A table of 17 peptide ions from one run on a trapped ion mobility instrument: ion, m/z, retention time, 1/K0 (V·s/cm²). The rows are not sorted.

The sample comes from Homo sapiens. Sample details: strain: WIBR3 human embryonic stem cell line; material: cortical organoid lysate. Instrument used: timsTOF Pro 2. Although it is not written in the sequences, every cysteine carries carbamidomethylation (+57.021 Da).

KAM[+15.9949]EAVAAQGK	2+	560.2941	0.2	0.828
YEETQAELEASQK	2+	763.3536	20.8	0.960
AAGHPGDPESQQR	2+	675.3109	3.9	0.860
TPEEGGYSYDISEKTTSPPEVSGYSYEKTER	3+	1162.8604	44.9	1.148
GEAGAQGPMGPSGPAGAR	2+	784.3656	19.3	0.954
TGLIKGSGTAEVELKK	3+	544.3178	24.0	0.814
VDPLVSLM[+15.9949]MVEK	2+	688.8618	68.0	0.940
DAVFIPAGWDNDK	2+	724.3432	60.0	0.950
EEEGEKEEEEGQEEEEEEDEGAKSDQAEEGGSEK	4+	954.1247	21.8	1.020
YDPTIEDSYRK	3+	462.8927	21.7	0.760
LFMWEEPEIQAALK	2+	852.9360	76.6	1.027
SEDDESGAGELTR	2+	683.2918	16.0	0.891
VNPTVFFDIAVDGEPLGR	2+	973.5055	86.3	1.097
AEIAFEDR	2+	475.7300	25.5	0.795
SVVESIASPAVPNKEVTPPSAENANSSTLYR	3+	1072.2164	52.3	1.019
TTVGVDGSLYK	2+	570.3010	32.7	0.857
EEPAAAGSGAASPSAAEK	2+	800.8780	13.8	0.991